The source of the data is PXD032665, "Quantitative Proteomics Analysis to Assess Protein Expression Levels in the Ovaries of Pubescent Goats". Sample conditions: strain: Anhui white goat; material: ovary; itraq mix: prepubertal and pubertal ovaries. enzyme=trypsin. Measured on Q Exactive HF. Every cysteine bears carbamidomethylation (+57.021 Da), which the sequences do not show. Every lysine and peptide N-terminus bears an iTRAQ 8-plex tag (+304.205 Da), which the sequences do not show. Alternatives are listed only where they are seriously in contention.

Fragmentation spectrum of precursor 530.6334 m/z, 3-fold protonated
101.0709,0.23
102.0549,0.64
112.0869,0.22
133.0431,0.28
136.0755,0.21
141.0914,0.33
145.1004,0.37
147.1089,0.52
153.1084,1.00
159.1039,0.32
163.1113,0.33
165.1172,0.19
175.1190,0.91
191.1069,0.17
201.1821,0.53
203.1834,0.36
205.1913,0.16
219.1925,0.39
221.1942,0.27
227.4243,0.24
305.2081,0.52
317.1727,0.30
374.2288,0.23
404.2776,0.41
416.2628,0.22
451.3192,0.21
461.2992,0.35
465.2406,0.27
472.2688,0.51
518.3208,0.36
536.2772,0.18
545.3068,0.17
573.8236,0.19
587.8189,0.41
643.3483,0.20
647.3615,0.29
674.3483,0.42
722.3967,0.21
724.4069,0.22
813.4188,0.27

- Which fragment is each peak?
  175.1190,y1
416.2628,y3
545.3068,y4
674.3483,y5
472.2688,y7++
404.2776,b1
518.3208,b2
647.3615,b3
587.8189,b7++
813.4188,y6-NH3
101.0709,Q immonium
102.0549,E immonium
112.0869,R-NH3 immonium

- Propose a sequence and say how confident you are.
  VNELREELQR (prob. 99%)

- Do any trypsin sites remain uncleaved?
  Total missed: 1 (after R5).